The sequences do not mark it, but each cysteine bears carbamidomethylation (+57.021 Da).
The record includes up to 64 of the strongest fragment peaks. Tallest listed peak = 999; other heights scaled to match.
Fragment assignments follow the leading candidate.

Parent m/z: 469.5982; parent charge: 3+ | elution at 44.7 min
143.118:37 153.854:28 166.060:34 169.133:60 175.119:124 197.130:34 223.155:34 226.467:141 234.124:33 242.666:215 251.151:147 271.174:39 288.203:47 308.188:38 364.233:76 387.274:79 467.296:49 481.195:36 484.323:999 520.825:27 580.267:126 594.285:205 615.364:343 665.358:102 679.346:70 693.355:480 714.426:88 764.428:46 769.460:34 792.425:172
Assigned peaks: 175.119 (y1), 288.203 (y2), 387.274 (y3), 484.323 (y4), 242.666 (y4++), 615.364 (y5), 308.188 (y5++), 714.426 (y6), 251.151 (b2), 364.233 (b3), 594.285 (b5), 693.355 (b6), 792.425 (b7), 271.174 (y2-NH3), 467.296 (y4-NH3), 223.155 (a2), 665.358 (a6), 764.428 (a7), 169.133 (internal PV-CO), 197.130 (internal PV)
Peptide call: IHLDDVVMPVLR (prob. 99%)
Monoisotopic mass: 1405.7752 Da
Mass error: -1.7 ppm
Matched intensity: 86%
Measured neutral mass: 1405.773 Da

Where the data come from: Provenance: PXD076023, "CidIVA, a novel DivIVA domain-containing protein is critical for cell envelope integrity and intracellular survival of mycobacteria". Recorded for this sample: organism: Mycobacterium smegmatis; material: cell lysate immunoprecipitate; treatment: anti-FLAG pull-down; time: 12 h growth. Protease: trypsin. For these measurements the instrument was orbitrap and fragmentation was done by HCD.